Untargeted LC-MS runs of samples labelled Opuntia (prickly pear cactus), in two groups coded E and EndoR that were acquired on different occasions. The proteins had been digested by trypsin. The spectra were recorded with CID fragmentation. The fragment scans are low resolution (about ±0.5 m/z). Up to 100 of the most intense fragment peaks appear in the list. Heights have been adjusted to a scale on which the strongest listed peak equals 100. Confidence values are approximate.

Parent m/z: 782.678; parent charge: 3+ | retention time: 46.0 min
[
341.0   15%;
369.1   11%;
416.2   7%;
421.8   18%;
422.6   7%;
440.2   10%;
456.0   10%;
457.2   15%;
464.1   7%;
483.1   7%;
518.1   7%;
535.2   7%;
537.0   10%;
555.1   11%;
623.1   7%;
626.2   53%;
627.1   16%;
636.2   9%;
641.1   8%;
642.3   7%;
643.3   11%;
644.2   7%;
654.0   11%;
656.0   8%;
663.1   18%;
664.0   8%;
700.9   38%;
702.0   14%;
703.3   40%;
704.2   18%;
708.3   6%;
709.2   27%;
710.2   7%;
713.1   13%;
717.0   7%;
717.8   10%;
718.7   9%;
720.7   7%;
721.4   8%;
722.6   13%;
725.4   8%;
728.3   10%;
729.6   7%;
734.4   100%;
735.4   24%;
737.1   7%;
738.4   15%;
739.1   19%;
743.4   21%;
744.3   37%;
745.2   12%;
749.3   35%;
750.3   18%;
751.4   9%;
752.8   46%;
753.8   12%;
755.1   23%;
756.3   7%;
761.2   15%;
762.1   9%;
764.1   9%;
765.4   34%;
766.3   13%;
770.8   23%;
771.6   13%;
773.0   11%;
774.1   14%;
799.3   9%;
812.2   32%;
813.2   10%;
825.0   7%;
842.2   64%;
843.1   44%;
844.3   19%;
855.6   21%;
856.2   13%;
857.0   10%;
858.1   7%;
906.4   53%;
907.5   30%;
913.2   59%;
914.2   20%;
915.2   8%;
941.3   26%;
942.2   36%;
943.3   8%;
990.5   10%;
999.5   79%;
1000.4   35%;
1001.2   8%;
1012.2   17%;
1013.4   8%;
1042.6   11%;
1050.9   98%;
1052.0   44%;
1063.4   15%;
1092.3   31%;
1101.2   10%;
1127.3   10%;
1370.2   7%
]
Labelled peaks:
m/z 421.8: y7(2+)
m/z 457.2: y8(2+)
m/z 464.1: b4
m/z 535.2: b5
m/z 636.2: b6
m/z 663.1: y12(2+)
m/z 708.3: b14-18(2+)
m/z 717.0: b14(2+)
m/z 720.7: y13(2+)
m/z 749.3: y14(2+)
m/z 752.8: b15(2+)
m/z 842.2: y7
m/z 843.1: y7 isotope
m/z 855.6: y16(2+)
m/z 906.4: y17(2+) or b9
m/z 913.2: y8
m/z 914.2: y8 isotope
m/z 942.2: y18(2+)
m/z 999.5: y19(2+)
m/z 1063.4: y20(2+)
m/z 1092.3: y21(2+)
Proposed peptides:
  YGQDATNVGDEGGFAPNIQENK with a sodium ion in place of a proton (+21.982 Da) (unlocalised) (0.90)
Observed mass: 2345.012 Da